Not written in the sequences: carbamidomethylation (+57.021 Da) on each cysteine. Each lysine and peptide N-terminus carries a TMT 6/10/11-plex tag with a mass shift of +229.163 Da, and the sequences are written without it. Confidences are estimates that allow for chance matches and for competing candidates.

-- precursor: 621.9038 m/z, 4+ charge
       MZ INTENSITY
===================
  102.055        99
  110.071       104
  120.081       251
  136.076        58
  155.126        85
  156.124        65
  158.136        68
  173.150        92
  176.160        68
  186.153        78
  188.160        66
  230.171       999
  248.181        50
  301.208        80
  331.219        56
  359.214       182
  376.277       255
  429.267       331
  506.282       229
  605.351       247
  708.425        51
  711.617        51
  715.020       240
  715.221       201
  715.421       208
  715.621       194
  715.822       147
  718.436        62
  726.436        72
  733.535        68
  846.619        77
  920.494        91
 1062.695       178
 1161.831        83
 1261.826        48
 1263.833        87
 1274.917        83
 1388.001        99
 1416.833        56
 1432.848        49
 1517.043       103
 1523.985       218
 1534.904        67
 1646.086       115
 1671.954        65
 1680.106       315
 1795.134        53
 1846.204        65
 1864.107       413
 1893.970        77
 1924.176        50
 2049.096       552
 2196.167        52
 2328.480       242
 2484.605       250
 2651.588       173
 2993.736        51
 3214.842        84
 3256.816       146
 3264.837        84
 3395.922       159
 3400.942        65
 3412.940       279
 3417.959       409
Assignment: AQPLSLEELLAKKK
Probability correct: 90%
Mods: only the fixed ones
Mass error: -0.1 ppm
Share of listed intensity explained: 28%
Bond coverage: 11 of 13
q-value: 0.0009
Identified fragments:
230.171: whole tag
429.267: b2
376.277: y1
2484.605: p
1646.086: y8
1517.043: y7
102.055: imm E
1388.001: y6
1161.831: y4
1274.917: y5
301.208: b1
726.436: b5
733.535: y2
1846.204: y10
708.425: b5-H2O

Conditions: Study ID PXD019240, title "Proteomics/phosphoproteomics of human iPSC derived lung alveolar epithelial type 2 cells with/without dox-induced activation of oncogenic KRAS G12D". The material is from Homo sapiens. Sample conditions: strain: iPSC line with NKX2-1 GFP and SFTPC tdTomato reporters; material: iPSC-derived alveolar epithelial type 2 cells; genotype: doxycycline-inducible KRAS G12D in AAVS1; extract: whole proteome; tmt mix: doxycycline vs vehicle. Protease: trypsin. Instrument of acquisition: Q Exactive HF-X. Where isotope peaks gave a fragment's charge, it was converted to its singly charged m/z.